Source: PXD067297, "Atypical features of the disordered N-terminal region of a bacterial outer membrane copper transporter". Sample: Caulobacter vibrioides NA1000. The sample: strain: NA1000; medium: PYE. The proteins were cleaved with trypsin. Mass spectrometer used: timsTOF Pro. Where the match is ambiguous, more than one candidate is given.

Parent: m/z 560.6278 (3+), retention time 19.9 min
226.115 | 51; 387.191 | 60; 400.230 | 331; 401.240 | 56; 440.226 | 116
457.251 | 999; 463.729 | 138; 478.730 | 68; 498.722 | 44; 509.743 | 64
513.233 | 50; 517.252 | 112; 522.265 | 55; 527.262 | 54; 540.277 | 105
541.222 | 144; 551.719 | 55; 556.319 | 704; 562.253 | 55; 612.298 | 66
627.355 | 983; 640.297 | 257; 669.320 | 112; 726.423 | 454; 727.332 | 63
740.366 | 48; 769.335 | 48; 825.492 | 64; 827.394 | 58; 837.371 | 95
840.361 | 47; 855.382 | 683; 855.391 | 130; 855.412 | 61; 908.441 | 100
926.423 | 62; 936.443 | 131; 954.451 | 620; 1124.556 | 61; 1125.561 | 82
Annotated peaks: 400.23 y4, 440.23 y5-17, 457.25 y5, 522.27 b4-18, 527.26 b9(2+), 540.28 b4, 541.22 PQEGE internal, 556.32 y6, 627.36 y7, 640.30 PQEGEV internal, 669.32 b5, 726.42 y8, 825.49 y9, 837.37 b7-18, 855.38 b7, 936.44 b8-18, 954.45 b8, 1124.56 b10, 1125.56 b10 iso1
Best candidate: EK(cam)PQEGEVVAVGPGAR
Match probability: 0.60
Also possible: (cam)-EKPQEGEVVAVGPGAR (0.05)
Localization is not certain.
Observed mass: 1678.862 Da